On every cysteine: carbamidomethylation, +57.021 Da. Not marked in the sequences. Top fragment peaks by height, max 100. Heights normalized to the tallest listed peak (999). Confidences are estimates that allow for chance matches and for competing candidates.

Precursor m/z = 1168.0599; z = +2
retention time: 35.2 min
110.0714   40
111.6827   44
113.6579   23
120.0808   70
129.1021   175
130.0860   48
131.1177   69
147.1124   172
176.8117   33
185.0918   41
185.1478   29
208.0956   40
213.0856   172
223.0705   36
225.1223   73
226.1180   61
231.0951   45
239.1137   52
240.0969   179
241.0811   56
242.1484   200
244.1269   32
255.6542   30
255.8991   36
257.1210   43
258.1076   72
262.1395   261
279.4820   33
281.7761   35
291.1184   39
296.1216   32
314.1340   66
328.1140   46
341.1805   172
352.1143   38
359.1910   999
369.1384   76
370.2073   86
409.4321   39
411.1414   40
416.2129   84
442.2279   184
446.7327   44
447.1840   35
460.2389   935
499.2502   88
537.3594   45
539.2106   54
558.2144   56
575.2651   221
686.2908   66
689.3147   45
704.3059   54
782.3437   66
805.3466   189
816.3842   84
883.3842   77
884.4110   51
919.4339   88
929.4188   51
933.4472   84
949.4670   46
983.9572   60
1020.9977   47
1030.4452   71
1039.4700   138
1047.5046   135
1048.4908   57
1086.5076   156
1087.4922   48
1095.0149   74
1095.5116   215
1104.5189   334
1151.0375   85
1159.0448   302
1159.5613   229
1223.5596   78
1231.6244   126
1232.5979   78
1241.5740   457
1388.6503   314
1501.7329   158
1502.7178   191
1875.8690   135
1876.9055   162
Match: LQQESTFLFHGNKTEDTPDK - almost certain
Mods: none; Intensity explained: 73%; Bond coverage: 16 of 19; Protein match: Nuclear pore complex protein Nup50 (NUP50, Q9UKX7); Protein positions: 230-249; Species: Homo sapiens; Measured neutral mass: 2334.105 Da
Assigned peaks: {"immonium H": 110.0714, "immonium F": 120.0808, "y1-H2O": 129.1021, "y1-NH3": 130.0860, "y1": 147.1124, "int(PD-CO)": 185.0918, "int(PD)": 213.0856, "b2-NH3": 225.1223, "int(TE)": 231.0951, "int(QE-H2O)": 240.0969, "b2": 242.1484, "y2-H2O": 244.1269, "int(QE)": 258.1076, "y2": 262.1395, "int(DTP-H2O)": 296.1216, "int(DTP)": 314.1340, "y3-H2O": 341.1805, "y3": 359.1910, "b3": 370.2073, "y4-H2O": 442.2279, "y4": 460.2389, "b4": 499.2502, "y5": 575.2651, "y6-H2O": 686.2908, "y6": 704.3059, "y7": 805.3466, "b7-H2O": 816.3842, "y8": 933.4472, "y9": 1047.5046, "y10-H2O": 1086.5076, "y10-NH3": 1087.4922, "b19^2+": 1095.0149, "y10": 1104.5189, "p-H2O^2+": 1159.0448, "p-NH3^2+": 1159.5613, "y11-H2O": 1223.5596, "b10": 1231.6244, "y11": 1241.5740, "y12": 1388.6503, "y13": 1501.7329, "b16": 1875.8690}

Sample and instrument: Biological source: Homo sapiens. Digestion: trypsin. Precursor fragmentation: HCD.